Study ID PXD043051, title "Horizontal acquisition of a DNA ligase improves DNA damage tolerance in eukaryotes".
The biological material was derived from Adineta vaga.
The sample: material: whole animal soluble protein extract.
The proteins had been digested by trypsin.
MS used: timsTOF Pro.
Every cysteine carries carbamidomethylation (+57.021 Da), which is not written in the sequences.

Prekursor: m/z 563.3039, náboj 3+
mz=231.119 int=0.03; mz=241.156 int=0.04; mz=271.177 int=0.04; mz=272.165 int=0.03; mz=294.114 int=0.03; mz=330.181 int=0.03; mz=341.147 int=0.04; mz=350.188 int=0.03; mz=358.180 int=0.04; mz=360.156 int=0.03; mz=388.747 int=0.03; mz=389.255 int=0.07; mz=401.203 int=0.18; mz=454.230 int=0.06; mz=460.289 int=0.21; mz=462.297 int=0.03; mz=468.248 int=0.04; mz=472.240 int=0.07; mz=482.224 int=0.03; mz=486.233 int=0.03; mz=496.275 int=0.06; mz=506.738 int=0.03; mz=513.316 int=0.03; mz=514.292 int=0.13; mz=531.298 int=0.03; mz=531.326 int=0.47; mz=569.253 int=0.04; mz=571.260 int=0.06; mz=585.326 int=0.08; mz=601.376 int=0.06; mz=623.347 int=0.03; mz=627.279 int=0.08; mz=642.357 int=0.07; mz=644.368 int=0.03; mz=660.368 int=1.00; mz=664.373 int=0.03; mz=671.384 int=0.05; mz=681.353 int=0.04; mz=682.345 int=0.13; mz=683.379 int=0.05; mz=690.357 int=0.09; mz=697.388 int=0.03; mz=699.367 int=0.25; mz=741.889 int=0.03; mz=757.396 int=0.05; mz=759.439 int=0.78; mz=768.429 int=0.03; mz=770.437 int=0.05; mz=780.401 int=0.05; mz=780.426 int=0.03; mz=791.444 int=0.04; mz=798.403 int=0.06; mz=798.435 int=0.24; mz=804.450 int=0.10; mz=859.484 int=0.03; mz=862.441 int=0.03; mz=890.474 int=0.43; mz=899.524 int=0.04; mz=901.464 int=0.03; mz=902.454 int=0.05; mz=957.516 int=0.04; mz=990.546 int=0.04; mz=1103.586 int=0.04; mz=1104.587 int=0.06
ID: TALDLANVMVEAATLR
Confidence: weak
Other contenders: TAIDLANVMVEAATLR (weak)
The I/L forms fit the peaks equally well.
Measured neutral mass: 1686.890 Da
Annotated peaks under the best match: {"389.255": "y3 +TLR", "460.289": "y4 +A", "531.326": "y5 +A", "660.368": "y6 +E", "759.439": "y7 +V", "890.474": "y8 +M", "1103.586": "y10 +NV", "644.368": "y12++ +LA", "468.248": "y13+++ +D", "401.203": "b4", "514.292": "b5 +L", "585.326": "b6 +A", "699.367": "b7 +N", "798.435": "b8 +V", "271.177": "y2-NH3", "513.316": "y5-H2O", "642.357": "y6-H2O", "496.275": "b5-H2O", "681.353": "b7-H2O", "682.345": "b7-NH3", "780.426": "b8-H2O", "770.437": "a8", "360.156": "internal-MVE"}